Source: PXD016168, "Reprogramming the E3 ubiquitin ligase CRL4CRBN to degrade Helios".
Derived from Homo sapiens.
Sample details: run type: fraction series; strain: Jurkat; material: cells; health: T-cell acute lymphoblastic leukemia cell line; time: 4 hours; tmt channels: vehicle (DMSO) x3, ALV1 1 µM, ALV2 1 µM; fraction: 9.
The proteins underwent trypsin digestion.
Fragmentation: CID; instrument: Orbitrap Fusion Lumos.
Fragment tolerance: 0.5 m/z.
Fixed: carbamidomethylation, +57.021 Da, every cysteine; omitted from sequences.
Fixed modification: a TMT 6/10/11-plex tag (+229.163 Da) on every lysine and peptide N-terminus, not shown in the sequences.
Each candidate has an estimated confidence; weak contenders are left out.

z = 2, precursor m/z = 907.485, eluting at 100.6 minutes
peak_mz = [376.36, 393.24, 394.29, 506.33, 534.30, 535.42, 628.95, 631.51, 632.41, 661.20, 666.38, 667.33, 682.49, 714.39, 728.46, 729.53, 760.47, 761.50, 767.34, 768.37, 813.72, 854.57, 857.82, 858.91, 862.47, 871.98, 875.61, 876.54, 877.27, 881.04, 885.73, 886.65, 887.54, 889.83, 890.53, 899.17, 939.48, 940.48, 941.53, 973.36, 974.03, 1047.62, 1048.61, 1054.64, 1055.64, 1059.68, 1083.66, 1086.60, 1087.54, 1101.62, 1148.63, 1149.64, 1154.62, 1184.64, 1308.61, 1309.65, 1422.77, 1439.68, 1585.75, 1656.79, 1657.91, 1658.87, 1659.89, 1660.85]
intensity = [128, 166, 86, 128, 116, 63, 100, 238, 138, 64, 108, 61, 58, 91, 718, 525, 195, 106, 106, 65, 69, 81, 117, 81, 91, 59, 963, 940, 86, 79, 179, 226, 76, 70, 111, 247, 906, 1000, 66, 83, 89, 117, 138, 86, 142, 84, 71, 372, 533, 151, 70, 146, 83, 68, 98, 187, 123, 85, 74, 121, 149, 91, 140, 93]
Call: YICTGDFPPGTK
Chance of being right: 99%
Modifications: only the fixed ones; Calculated mass: 1812.9486 Da; Share of listed intensity explained: 38%; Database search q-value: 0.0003; Protein: DNA repair protein RAD50 (RAD50, Q92878); Residues: 51-62; Protein's organism: Homo sapiens
Matched peaks:
376.36 → y1 +K
534.30 → y3 +GT
631.51 → y4 +P
728.46 → y5 +P
875.61 → y6 +F
1047.62 → y8 +GD
1148.63 → y9 +T
1308.61 → y10 +C
393.24 → b1 +Y
506.33 → b2 +I
666.38 → b3 +C
767.34 → b4 +T
939.48 → b6 +GD
1086.60 → b7 +F
1309.65 → a10
667.33 → b3 M+1
768.37 → b4 M+1